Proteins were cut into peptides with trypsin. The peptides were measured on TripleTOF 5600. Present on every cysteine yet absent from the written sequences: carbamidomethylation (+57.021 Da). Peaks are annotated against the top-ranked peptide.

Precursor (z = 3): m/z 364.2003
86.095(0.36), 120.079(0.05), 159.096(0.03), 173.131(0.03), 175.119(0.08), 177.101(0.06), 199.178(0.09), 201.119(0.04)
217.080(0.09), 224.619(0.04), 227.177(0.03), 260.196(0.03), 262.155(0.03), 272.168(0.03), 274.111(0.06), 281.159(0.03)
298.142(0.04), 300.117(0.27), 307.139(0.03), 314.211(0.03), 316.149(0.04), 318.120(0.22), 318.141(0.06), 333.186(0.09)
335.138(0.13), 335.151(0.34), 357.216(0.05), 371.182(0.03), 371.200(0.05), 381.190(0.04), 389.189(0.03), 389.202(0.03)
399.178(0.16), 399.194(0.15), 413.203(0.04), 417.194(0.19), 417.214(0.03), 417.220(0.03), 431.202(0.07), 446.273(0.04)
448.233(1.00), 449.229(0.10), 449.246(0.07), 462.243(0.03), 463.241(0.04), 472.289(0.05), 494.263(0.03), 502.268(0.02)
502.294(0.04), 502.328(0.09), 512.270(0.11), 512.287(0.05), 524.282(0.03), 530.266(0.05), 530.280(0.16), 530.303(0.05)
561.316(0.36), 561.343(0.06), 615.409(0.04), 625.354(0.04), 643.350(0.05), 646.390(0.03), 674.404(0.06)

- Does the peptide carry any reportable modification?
  No, nothing to report.

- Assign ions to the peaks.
  y1 +R at 175.12 | y2 +C at 335.15 | y3 +L at 448.23 | y3++ at 224.62 | y4 +I at 561.32 | y4++ at 281.16 | y5 +L at 674.40 | b2 +TD at 217.08 | b4 +TV at 417.19 | b5 +L at 530.28 | y2-NH3 at 318.12 | y3-NH3 at 431.20 | b3-H2O at 300.12 | b4-H2O at 399.19 | b5-H2O at 512.27 | b6-H2O at 625.35 | a4 at 389.20 | internal LI-CO at 199.18 | internal LI at 227.18 | internal DTV at 316.15 | imm L/I at 86.10

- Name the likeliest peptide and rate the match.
  TDTVLILCR
Conf.: 99%